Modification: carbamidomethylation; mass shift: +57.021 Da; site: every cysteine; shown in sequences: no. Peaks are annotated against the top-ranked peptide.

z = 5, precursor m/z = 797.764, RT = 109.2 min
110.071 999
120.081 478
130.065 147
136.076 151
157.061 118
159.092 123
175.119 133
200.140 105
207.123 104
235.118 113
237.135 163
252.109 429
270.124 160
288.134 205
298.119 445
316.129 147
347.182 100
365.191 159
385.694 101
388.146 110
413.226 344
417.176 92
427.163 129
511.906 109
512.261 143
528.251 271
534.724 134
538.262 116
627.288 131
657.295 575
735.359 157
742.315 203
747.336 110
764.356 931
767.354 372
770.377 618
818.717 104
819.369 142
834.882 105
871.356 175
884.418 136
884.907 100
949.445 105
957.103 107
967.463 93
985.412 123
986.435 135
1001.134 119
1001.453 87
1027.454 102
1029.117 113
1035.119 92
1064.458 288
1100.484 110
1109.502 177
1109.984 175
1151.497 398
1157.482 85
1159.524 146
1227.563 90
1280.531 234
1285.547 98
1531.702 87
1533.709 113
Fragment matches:
y1 +R: 175.12
y3 +HT: 413.23
y4 +N(deam): 528.25
y5 +E: 657.30
y6 +L: 770.38
y6^2: 385.69
y13: 1533.71
y13^2: 767.35
y13^3: 511.91
y17^2: 1001.45
y21^2: 1227.56
y21^3: 818.72
b2 +HN: 252.11
b3 +L: 365.19
b4 +F: 512.26
b5 +D: 627.29
b6 +D: 742.32
b7 +E: 871.36
b8 +N: 985.41
b10 +TA: 1157.48
b11 +Q: 1285.55
b13 +FV: 1531.70
b14^2 +H: 834.88
b15^2 +V: 884.42
b19^2: 1109.50
y9-NH3: 1100.48
y13-CH4SO^2: 735.36
y16-NH3^2: 949.45
b3-H2O: 347.18
b9-H2O^2: 534.72
b18-NH3^2: 1027.45
internal PH-CO: 207.12
internal PH: 235.12
internal VH: 237.14
internal PGFN(deam): 417.18
immonium H: 110.07
immonium F: 120.08
Leading candidate: HNLFDDENTAQFVHVSESFPHPGFN(deam)M(ox)SLLEN(deam)HTR
Conf.: 65%
Other candidates: HNLFDDENTAQFVHVSESFPHP(ox)GFN(deam)MSLLEN(deam)HTR (25%)
Same sequence; the site is what is uncertain.
Protein match: Kallikrein-1 (KLK1, P06870) | Species: Homo sapiens

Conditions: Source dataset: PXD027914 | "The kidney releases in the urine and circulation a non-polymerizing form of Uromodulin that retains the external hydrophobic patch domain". The specimen is from Homo sapiens. Experimental condition: material: urine; method: Orbitrap Exploris 480, FAIMS 3 compensation voltages, 180 min gradient. Peptides were generated by digestion with trypsin. MS/MS fragmentation: HCD.